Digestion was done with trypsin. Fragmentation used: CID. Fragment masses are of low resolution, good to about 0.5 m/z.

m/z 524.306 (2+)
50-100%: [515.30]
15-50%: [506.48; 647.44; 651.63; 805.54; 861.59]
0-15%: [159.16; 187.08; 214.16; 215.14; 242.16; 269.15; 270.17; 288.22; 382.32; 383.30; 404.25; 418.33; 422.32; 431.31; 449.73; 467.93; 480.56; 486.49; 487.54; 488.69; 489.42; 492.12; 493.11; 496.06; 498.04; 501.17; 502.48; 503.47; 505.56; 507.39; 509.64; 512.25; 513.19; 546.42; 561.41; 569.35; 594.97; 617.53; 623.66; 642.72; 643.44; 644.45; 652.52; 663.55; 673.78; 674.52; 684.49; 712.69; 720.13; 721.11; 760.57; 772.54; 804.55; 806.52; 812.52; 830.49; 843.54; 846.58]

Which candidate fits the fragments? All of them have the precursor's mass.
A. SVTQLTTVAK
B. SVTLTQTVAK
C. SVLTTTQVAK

Option: B; peptide: SVTLTQTVAK.

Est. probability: 0.99
Labelled peaks: y4 at 418.33 | y5 at 546.42 | y6 at 647.44 | y7 at 760.57 | y8 at 861.59 | y8++ at 431.31 | b3 at 288.22 | b5 at 502.48 | b8 at 830.49 | y8-H2O at 843.54 | y8-H2O++ at 422.32 | b4-H2O at 383.30 | b8-H2O at 812.52 | a2 at 159.16 | parent-H2O++ at 515.30